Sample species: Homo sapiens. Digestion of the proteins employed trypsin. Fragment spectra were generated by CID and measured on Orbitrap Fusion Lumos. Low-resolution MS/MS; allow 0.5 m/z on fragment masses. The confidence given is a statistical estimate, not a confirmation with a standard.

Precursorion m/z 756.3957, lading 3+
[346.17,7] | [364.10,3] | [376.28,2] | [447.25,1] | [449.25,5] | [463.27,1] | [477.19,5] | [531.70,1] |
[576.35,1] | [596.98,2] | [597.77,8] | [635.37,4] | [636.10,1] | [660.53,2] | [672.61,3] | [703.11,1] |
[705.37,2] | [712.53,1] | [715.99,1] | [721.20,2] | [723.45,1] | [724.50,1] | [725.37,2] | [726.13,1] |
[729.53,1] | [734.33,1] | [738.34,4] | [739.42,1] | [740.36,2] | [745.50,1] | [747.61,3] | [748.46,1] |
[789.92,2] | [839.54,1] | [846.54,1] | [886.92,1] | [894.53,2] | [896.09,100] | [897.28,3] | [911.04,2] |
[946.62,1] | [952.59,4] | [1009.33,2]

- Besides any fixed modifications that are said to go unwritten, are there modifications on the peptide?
  Yes. Modification list: a TMT 6/10/11-plex tag on K11 and a TMT 6/10/11-plex tag on K15.

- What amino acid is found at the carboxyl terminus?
  It is lysine (K).

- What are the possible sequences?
  YSLIPDEEEEK[TMT6plex]EEAK[TMT6plex] [high]

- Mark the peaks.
  346.17 b3-H2O+, 364.10 b3+, 376.28 y1+, 449.25 a4+, 477.19 b4+, 597.77 y11+++, 635.37 y12+++, 896.09 y11++, 952.59 y12++

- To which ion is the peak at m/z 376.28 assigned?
  m/z 376.28 is y1+: the last residue (K), charge 1+.

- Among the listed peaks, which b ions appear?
  b3 and b4.